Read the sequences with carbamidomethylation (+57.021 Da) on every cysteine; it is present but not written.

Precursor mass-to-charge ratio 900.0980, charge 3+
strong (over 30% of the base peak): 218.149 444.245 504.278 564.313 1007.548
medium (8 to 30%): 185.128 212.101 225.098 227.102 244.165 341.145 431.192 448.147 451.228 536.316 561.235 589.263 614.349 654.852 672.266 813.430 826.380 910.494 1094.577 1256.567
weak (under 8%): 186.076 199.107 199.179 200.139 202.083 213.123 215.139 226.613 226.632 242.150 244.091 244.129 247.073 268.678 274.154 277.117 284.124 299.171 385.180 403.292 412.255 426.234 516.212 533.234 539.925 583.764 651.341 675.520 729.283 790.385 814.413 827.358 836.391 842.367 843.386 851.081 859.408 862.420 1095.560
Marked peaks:
- 218.149: y(2) +AK
- 444.245: y(4) +PE
- 614.349: y(6) +GI
- 910.494: y(9) +PAQ
- 1007.548: y(10) +P
- 504.278: y(10)++
- 1094.577: y(11) +S
- 247.073: b(2) +MD
- 448.147: b(4) +SN
- 561.235: b(5) +I
- 859.408: b(8) +QGI
- 1256.567: b(12)
- 200.139: y(2)-H2O
- 426.234: y(4)-H2O
- 299.171: y(6)-NH3++
- 672.266: b(6)-NH3
- 729.283: b(7)-NH3
- 842.367: b(8)-NH3
- 533.234: a(5)
- 199.107: internal-PE-CO
- 202.083: internal-SN
- 212.101: internal-NP
- 227.102: internal-PE
- 242.150: internal-IQ
- 244.091: internal-EN
- 277.117: internal-FE
- 341.145: internal-ENP
- 412.255: internal-IQGI
- 431.192: internal-PGFE
- 451.228: internal-PPAQG
- 564.313: internal-PPAQGI
- 589.263: internal-PGFEAS
Matches:
  MDSNIQGIENPGFEASPPAQGIPEAK selected as M+1 (fairly high, 90%)
Modified residues: none | Monoisotopic mass: 2696.2752 Da | Intensity explained: 72% | Protein: V-type immunoglobulin domain-containing suppressor of T-cell activation (VSIR, Q9H7M9) | Neutral mass: 2697.272 Da (M+1 peak) | Order not shown by the fragments: M1-D2, S3-N4, Q6-I8, E9-G12, F13-A15, P18-Q20, G21-I22, P23-E24, A25-K26

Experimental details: The sample material stems from Homo sapiens. Sample conditions: clinical group: rheumatoid arthritis; material: CD4+ T cells; method: LC-MS/MS Q Exactive. Proteolysis was carried out with trypsin. Fragmented by HCD.